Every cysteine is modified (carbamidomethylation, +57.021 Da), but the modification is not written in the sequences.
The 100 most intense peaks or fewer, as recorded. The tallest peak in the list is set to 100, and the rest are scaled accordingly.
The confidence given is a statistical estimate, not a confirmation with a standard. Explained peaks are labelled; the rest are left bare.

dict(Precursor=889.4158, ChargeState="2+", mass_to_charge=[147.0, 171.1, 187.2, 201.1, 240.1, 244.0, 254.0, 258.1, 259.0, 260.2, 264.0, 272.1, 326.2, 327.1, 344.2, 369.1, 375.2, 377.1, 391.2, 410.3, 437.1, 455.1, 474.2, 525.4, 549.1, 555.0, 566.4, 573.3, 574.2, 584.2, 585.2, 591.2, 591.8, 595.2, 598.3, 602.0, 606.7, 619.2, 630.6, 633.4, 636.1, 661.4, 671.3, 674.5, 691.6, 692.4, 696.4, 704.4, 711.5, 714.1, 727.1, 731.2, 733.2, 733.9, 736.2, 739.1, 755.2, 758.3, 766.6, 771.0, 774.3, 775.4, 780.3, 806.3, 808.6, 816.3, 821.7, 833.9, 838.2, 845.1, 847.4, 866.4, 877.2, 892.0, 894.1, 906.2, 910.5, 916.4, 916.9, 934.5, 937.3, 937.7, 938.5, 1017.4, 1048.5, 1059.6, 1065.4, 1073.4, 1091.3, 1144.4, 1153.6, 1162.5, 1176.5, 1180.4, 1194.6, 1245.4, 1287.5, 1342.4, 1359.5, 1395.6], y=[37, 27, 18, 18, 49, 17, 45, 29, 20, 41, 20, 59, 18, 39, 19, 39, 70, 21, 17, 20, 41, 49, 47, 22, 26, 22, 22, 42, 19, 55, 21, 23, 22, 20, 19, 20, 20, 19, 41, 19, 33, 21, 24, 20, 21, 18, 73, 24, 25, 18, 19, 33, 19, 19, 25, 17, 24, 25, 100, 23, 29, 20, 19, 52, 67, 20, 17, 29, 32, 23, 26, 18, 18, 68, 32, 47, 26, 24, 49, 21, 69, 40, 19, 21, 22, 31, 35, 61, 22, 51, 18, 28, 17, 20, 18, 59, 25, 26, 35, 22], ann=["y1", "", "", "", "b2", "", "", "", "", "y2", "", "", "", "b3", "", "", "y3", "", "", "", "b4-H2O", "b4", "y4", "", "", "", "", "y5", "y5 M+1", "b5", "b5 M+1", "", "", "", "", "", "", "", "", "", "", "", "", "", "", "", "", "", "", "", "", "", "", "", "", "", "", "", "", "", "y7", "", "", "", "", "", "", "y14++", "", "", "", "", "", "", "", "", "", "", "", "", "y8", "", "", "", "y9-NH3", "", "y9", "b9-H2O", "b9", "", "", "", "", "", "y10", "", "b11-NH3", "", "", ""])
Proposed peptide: (-17.03)-QQSQEEQYSNVVDLK 99%
Monoisotopic mass: 1776.8166 Da; Error: +0.2 ppm; Intensity explained: 27%; Backbone bonds with an ion: 14 of 14; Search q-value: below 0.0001; Organism: Trichodesmium erythraeum; Observed mass: 1776.817 Da

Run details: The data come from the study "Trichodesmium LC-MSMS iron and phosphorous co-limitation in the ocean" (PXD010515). The sample material stems from Trichodesmium erythraeum IMS101. The sample: strain: IMS101. Digest: trypsin. Instrument: Orbitrap Fusion. Fragment tolerance: 0.5 m/z.